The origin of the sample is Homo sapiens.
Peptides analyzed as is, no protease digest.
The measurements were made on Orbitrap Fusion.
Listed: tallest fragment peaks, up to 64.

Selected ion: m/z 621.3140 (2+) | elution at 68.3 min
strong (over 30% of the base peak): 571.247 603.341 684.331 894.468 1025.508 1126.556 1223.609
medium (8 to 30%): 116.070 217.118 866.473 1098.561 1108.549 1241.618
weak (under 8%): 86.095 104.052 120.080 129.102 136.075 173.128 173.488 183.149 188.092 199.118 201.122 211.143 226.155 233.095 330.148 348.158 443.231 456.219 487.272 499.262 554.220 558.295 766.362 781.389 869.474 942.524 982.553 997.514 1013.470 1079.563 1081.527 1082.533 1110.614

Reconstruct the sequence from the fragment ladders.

The neutral mass is 1240.613 Da for the 2+ precursor at m/z 621.3140.

Series: y; read from: C-terminus; start: water plus a proton (19.018):
y1 116.070: +97.052 = P
y2 217.118: +101.048 = T
y3 348.158: +131.040 = M
y5 558.295: +210.137 = a mass that would fit L/I + P
What is left from the last y ion to MH+: 683.33 = residues left unassigned

Beginning at a proton (1.007), read the b ions from the N-terminus:
b 456.219: +455.212 = residues left unassigned
b 571.247: +115.028 = D
b 684.331: +113.084 = L/I
b 781.389: +97.058 = P
b 894.468: +113.079 = L/I
b 1025.508: +131.040 = M
b 1126.556: +101.048 = T
Last b -> MH+ - H2O (whole peptide): 97.05 = P

These singly charged ions give only part of the sequence: [gap 455.212]DLPLMTP. Each L may be isoleucine.

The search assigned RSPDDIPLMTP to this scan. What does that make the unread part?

455.212: RSPD, 455.213 by calculation
Peptide mass: 1240.612 Da (calculated).

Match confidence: 0.99
Marked peaks: imm(L/I) at 86.095; imm(M) at 104.052; y1 at 116.070; int IP-CO at 183.149; int IP at 211.143; y2 at 217.118; int MT at 233.095; y3-H2O at 330.148; y3 at 348.158; y4-H2O at 443.231; b4 at 456.219; b5-NH3 at 554.220; y5 at 558.295; b5 at 571.247; b6 at 684.331; b7 at 781.389; a8 at 866.473; b8 at 894.468; a9 at 997.514; b9 at 1025.508; a10 at 1098.561; b10-H2O at 1108.549; b10 at 1126.556; prec at 1241.618
Apparently also in the isolation window: SLVDTPKQIQL/2 at m/z 621.36, with b2 at 201.122; b8 at 869.474; y8 at 942.524; b9 at 982.553; b10 at 1110.614